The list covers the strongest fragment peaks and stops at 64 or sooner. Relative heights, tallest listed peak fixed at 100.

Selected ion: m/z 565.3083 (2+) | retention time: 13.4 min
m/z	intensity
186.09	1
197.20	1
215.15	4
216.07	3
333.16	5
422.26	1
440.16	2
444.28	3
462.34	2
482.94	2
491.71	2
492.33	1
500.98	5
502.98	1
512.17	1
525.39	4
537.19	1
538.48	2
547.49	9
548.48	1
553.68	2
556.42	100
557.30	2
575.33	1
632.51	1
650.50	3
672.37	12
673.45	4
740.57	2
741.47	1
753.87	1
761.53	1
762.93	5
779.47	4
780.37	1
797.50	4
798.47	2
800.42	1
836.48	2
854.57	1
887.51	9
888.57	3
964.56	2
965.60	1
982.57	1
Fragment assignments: 215.15 (a2) | 333.16 (y3) | 500.98 (y9++) | 556.42 (precursor-H2O++) | 650.50 (b6-H2O) | 672.37 (y6) | 673.45 (y6 isotope) | 779.47 (b7-H2O) | 797.50 (b7) | 798.47 (b7 isotope) | 836.48 (b8-H2O) | 887.51 (y8) | 888.57 (y8 isotope) | 964.56 (b9-H2O)
Peptide call: EISKPIEGKE
Confidence in the match: 0.99
Modified residues: none; Theoretical neutral mass: 1128.6027 Da; Precursor error: -0.5 ppm; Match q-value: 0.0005; Precursor neutral mass: 1128.602 Da; Cleavage: one end was not made by the enzyme; Order not fixed by the main ion series: S3-K4, P5-E7, G8-E10

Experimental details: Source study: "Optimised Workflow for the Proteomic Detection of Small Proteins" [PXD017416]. Sampled organism(s): Bacillus subtilis subsp. subtilis str. 168. The sample: strain: 168 trp+; material: cells (intracellular proteins); extract: Lys-C digest; method: LTQ Orbitrap Elite, CID. The spectra were recorded with CID fragmentation. The fragment scans are low resolution (about ±0.5 m/z).